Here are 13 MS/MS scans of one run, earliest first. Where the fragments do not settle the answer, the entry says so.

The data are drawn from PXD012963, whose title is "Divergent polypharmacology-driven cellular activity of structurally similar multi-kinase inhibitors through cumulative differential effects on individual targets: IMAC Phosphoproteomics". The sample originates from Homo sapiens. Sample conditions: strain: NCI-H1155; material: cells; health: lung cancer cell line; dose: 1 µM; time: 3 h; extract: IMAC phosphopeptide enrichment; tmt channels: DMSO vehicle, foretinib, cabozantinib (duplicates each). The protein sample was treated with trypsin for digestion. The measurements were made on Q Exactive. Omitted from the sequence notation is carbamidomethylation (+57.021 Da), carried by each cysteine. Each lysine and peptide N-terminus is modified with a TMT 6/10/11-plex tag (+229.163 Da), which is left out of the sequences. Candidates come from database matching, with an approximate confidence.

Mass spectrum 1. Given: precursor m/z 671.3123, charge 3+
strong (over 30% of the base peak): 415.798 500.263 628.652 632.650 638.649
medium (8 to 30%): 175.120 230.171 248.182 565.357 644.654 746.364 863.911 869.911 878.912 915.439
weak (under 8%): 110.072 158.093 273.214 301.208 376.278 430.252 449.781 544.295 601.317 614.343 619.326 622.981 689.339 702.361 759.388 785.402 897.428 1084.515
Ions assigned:
175.120: y1
689.339: y6
746.364: y7
500.263: y9^2
301.208: b1
430.252: b2
544.295: b3
601.317: b4
702.361: b5
759.388: b6
158.093: y1-NH3
915.439: b8-H3PO4
273.214: a1
638.649: prec-H3PO4^3
230.171: whole tag
Proposed sequence: AENGTGSS(+79.97)PRGPGCSLR (prob. 95%)

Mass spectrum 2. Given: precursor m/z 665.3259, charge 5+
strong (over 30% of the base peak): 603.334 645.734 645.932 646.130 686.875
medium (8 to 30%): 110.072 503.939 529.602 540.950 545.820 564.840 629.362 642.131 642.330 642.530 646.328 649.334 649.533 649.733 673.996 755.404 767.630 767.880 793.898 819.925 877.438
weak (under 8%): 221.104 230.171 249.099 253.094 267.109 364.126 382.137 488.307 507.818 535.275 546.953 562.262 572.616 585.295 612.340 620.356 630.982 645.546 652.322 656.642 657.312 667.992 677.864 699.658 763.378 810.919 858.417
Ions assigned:
507.818: y8^2
564.840: y9^2
629.362: y10^2
686.875: y11^2
755.404: y12^2
503.939: y12^3
819.925: y13^2
546.953: y13^3
877.438: y14^2
585.295: y14^3
630.982: y15^3
673.996: y16^3
652.322: b7^2
562.262: b10^3
620.356: y10-H2O^2
677.864: y11-H2O^2
810.919: y13-H2O^2
488.307: b5-H3PO4^2
545.820: b6-H3PO4^2
603.334: b7-H3PO4^2
793.898: b10-H3PO4^2
858.417: b11-H3PO4^2
645.734: prec-H3PO4^5
249.099: internal-EH-H2O
253.094: internal-HD
267.109: internal-EH
364.126: internal-DEH-H2O
382.137: internal-DEH
110.072: imm(H)
230.171: whole tag
645.932: prec-H3PO4^5 isotope
646.130: prec-H3PO4^5 2nd isotope
646.328: prec-H3PO4^5 3rd isotope
Proposed sequence: TKFAS(+79.97)DDEHDEHDENGATGPVKR (prob. 65%); else T(+79.97)KFASDDEHDEHDENGATGPVKR (prob. 35%)
The site of the modification is ambiguous.

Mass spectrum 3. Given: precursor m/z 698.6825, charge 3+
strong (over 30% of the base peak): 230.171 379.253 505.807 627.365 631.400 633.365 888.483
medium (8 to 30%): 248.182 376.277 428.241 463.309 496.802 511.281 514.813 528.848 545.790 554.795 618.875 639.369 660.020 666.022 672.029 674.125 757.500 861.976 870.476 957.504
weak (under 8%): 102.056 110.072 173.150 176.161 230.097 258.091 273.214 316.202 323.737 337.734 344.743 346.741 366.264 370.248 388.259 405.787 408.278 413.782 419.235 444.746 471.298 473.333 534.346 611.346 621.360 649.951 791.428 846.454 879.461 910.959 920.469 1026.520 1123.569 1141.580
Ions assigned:
376.277: y1
463.309: y2
534.346: y3
631.400: y4
316.202: y4^2
791.428: y5
888.483: y6
444.746: y6^2
337.734: b2^2
428.241: b3^2
870.476: y6-H2O
957.504: y7-H3PO4
1141.580: y9-H3PO4
757.500: b3-H3PO4
379.253: b3-H3PO4^2
419.235: b3-H2O^2
471.298: b5-H3PO4^2
511.281: b5-H2O^2
554.795: b6-H3PO4^2
666.022: prec-H3PO4^3
230.097: internal-PC-CO
258.091: internal-PC
230.171: whole tag
Proposed sequence: SKT(+79.97)PSS(+79.97)PCPASK (prob. 80%); else S(+79.97)KTPSS(+79.97)PCPASK (prob. 10%); else SKT(+79.97)PS(+79.97)SPCPASK (prob. 10%)
The site of the modification is ambiguous.

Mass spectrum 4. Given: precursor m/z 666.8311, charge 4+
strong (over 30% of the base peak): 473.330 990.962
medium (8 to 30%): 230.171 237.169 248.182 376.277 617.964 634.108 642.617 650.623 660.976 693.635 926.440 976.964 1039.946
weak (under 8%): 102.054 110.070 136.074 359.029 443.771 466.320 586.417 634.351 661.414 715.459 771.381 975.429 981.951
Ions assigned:
376.277: y1
473.330: y2
237.169: y2^2
586.417: y3
715.459: y4
981.951: y14^2
975.429: b15^2
650.623: b15^3
1039.946: b16^2
693.635: b16^3
926.440: b15-H3PO4^2
990.962: b16-H3PO4^2
102.054: imm(E)
136.074: imm(Y)
230.171: whole tag
Proposed sequence: GRTASETRSEGS(+79.97)EYEEIPK (prob. 30%); else GRTASETRS(+79.97)EGSEYEEIPK (prob. 25%); else GRTAS(+79.97)ETRSEGSEYEEIPK (prob. 15%); else GRTASET(+79.97)RSEGSEYEEIPK (prob. 10%); else another sequence or form (prob. 20%)
The site of the modification is ambiguous.

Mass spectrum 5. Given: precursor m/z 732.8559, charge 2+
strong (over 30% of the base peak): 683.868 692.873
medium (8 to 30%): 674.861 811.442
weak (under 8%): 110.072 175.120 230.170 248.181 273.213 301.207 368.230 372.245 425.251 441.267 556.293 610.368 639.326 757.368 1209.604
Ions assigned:
175.120: y1
610.368: y6
811.442: y8
301.207: b1
372.245: b2
368.230: y3-NH3
425.251: y4-NH3
441.267: b3-H3PO4
556.293: b4-H3PO4
757.368: b6-H3PO4
273.213: a1
683.868: prec-H3PO4^2
230.170: whole tag
Proposed sequence: AAS(+79.97)DSNPAGPLR (prob. 99%)

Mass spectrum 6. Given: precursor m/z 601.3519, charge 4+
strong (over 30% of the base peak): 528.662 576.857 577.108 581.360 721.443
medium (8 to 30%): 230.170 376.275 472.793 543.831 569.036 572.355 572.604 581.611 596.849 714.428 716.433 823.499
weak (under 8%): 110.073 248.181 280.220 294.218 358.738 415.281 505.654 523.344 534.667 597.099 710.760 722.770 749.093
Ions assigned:
376.275: y1
523.344: y2
721.443: y4
294.218: b1^2
415.281: b3^2
472.793: b4^2
505.654: b7^3
576.857: prec-H3PO4^4
596.849: prec-H2O^4
597.099: prec-NH3^4
230.170: whole tag
577.108: prec-H3PO4^4 isotope
Proposed sequence: KLEDVKNS(+79.97)PTFK (prob. 99%)

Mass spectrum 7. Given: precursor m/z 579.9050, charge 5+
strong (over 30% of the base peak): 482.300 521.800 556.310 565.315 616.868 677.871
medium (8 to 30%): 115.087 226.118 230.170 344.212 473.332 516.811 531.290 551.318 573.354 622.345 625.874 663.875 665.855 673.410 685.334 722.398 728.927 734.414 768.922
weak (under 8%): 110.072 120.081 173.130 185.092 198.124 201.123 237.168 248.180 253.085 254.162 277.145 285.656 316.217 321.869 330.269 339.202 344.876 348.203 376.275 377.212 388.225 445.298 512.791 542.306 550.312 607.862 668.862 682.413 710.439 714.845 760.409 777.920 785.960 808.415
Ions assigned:
376.275: y1
473.332: y2
237.168: y2^2
808.415: y5
531.290: y7^2
714.845: y10^2
344.212: b1
685.334: b4
521.800: b5^2
565.315: b6^2
677.871: b8^2
734.414: b9^2
710.439: y5-H3PO4
482.300: y7-H3PO4^2
622.345: y9-H3PO4^2
665.855: y10-H3PO4^2
722.398: y11-H3PO4^2
512.791: b5-H2O^2
556.310: b6-H2O^2
668.862: b8-H2O^2
768.922: b10-H2O^2
316.217: a1
173.130: internal-LS-CO
185.092: internal-SP
198.124: internal-PQ-CO
201.123: internal-LS
226.118: internal-PQ
254.162: internal-PR
339.202: internal-PQL
445.298: internal-KS
230.170: whole tag
Proposed sequence: NPEDKSPQLSLS(+79.97)PRPAS(+79.97)PK (prob. 95%)

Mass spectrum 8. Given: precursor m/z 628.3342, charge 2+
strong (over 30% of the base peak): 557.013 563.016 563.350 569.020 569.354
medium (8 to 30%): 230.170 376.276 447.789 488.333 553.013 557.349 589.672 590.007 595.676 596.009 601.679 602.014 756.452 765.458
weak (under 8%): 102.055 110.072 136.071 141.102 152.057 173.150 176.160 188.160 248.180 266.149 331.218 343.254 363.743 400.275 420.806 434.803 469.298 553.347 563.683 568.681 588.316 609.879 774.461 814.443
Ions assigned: -
Proposed sequence: no peptide assigned

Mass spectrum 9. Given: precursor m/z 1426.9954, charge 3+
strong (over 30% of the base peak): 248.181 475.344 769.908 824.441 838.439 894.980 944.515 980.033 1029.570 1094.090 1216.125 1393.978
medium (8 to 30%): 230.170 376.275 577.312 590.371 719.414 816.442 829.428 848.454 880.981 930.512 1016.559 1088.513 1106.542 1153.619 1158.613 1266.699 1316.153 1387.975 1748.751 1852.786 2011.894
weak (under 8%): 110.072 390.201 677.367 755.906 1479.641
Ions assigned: -
Proposed sequence: no reliable match

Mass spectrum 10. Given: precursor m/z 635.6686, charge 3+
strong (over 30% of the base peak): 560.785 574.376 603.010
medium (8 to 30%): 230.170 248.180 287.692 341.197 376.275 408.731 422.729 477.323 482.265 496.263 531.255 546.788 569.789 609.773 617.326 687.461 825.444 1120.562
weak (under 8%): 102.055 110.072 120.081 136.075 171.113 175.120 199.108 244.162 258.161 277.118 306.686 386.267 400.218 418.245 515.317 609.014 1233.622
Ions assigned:
376.275: y1
477.323: y2
574.376: y3
287.692: y3^2
687.461: y4
386.267: b1
515.317: b2
258.161: b2^2
306.686: b3^2
609.773: b7^2
341.197: b4-H3PO4^2
422.729: b5-H3PO4^2
496.263: b6-H3PO4^2
1120.562: b7-H3PO4
560.785: b7-H3PO4^2
617.326: b8-H3PO4^2
603.010: prec-H3PO4^3
171.113: internal-PT-CO
199.108: internal-PT
277.118: internal-FE
102.055: imm(E)
120.081: imm(F)
136.075: imm(Y)
230.170: whole tag
Proposed sequence: REPS(+79.97)YFEIPTK (prob. 99%)

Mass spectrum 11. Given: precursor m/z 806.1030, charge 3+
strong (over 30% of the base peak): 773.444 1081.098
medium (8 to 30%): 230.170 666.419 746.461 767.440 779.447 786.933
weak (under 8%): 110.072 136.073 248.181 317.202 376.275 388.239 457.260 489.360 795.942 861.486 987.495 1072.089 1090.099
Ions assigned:
376.275: y1
489.360: y2
746.461: y4
861.486: y5
666.419: y7^2
317.202: b1
388.239: b2
457.260: b3-H3PO4
987.495: b8-H3PO4
786.933: b11-H3PO4^2
773.444: prec-H3PO4^3
230.170: whole tag
Proposed sequence: SAS(+79.97)QSSLDKLDQELK (prob. 80%); else SASQS(+79.97)SLDKLDQELK (prob. 10%); else SASQSS(+79.97)LDKLDQELK (prob. 5%)
The site of the modification is ambiguous.

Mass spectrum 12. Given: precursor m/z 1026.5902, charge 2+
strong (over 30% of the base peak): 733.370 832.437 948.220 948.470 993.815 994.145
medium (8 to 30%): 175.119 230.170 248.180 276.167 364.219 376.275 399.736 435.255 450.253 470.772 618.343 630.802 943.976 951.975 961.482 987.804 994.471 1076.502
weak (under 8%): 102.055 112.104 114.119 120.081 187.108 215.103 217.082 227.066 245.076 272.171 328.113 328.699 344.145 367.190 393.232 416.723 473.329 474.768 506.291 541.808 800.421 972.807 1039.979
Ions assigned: -
Proposed sequence: unidentified

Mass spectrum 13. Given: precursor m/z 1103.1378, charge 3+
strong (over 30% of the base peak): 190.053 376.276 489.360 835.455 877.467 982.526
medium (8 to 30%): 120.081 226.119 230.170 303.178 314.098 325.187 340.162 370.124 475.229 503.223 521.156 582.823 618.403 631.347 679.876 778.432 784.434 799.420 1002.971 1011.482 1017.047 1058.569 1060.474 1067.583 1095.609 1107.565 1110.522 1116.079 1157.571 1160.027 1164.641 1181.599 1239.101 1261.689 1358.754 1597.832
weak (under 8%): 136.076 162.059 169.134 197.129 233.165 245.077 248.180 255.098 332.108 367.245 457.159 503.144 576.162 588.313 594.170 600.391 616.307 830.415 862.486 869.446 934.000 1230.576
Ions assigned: -
Proposed sequence: no confident match